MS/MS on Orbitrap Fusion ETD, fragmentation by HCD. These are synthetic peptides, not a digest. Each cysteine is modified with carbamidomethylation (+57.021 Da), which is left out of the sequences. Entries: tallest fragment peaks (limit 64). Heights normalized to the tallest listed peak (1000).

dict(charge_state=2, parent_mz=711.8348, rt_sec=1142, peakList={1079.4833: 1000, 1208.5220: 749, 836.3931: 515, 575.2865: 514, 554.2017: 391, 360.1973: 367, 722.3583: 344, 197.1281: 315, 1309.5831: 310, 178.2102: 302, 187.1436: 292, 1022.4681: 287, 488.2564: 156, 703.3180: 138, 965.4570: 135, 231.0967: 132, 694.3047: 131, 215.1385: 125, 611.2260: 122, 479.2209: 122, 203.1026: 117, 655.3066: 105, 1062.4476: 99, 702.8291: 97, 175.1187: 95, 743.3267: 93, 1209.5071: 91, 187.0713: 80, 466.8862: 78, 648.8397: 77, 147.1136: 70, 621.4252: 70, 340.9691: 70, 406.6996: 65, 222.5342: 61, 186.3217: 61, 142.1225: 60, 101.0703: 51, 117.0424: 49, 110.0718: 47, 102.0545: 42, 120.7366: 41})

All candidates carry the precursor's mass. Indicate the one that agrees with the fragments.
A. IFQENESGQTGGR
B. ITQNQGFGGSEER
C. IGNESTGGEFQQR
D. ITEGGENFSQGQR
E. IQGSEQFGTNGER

ITEGGENFSQGQR, candidate D. The b and y ion matches total 4 for A, 5 for B, 3 for C, 12 for D and 4 for E.

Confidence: 0.99
Fragment matches:
101.0703  imm(Q)
102.0545  imm(E)
175.1187  y1
187.0713  internal-EG
187.1436  a2
197.1281  b2-H2O
203.1026  internal-TE-CO
215.1385  b2
231.0967  internal-TE
360.1973  y3
488.2564  y4
575.2865  y5
702.8291  p-H2O(2+)
703.3180  p-NH3(2+)
722.3583  y6
836.3931  y7
965.4570  y8
1022.4681  y9
1062.4476  y10-NH3
1079.4833  y10
1208.5220  y11
1209.5071  y11+i
1309.5831  y12